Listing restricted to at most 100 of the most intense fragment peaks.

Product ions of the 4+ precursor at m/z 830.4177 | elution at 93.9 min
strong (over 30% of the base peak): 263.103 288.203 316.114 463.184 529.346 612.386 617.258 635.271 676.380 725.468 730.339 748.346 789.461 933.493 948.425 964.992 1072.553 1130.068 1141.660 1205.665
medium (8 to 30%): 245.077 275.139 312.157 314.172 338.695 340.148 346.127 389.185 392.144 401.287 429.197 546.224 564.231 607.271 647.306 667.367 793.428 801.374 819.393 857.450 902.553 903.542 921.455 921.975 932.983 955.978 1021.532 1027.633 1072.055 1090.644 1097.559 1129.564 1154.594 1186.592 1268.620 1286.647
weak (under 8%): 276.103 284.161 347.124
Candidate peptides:
  TAFDEAIAELDTLSEESYKDSTLIM[+15.9949]QLLR - firm
Modifications: oxidation on M25
Mass error: +5.8 ppm
Matched intensity: 84%
Cleavages seen: 19 of 28
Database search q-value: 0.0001
From protein: 14-3-3 protein zeta/delta (Ywhaz, P63101)
Protein's organism: Mus musculus
Order taken from the database: T1-E5, E15-Y18, S21-T22, L28-R29
Interpreted peaks: 245.077 int(DE), 263.103 int(FD), 276.103 int(M[+15.9949]Q), 288.203 y2, 314.172 int(EAI), 316.114 int(DEA), 338.695 y5++, 346.127 int(SEE), 389.185 int(IM[+15.9949]Q), 392.144 int(FDE), 401.287 y3, 429.197 int(DEAI), 463.184 int(AFDE), 529.346 y4, 546.224 b5-H2O, 564.231 b5, 607.271 a6, 612.386 y5-CH4SO, 617.258 b6-H2O, 635.271 b6, 667.367 y11++, 676.380 y5, 725.468 y6-CH4SO, 730.339 b7-H2O, 748.346 b7, 789.461 y6, 801.374 b8-H2O, 819.393 b8, 902.553 y7, 921.455 y15++, 932.983 y16-CH4SO++, 948.425 b9, 955.978 y16-H2O++, 964.992 y16++, 1021.532 y17++, 1072.055 y18++, 1090.644 y9, 1097.559 y19-CH4SO++, 1129.564 y19++, 1130.068 y19++ iso1, 1141.660 y10-CH4SO, 1205.665 y10

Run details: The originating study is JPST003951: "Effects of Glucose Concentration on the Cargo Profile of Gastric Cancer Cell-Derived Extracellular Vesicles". The origin of the sample is Mus musculus. The study asks how glucose availability shapes the cargo of extracellular vesicles released by gastric cancer cells. GAN-KP mouse gastric cancer cells were cultured in normal glucose, high glucose or long-term high glucose (a model of chronic diabetes), and EVs from the conditioned media were profiled by proteomics and transcriptomics. Conditions of this sample: strain: GAN-KP gastric cancer cells; material: extracellular vesicles from conditioned medium. The protease used was trypsin. The peptides were measured on Q Exactive.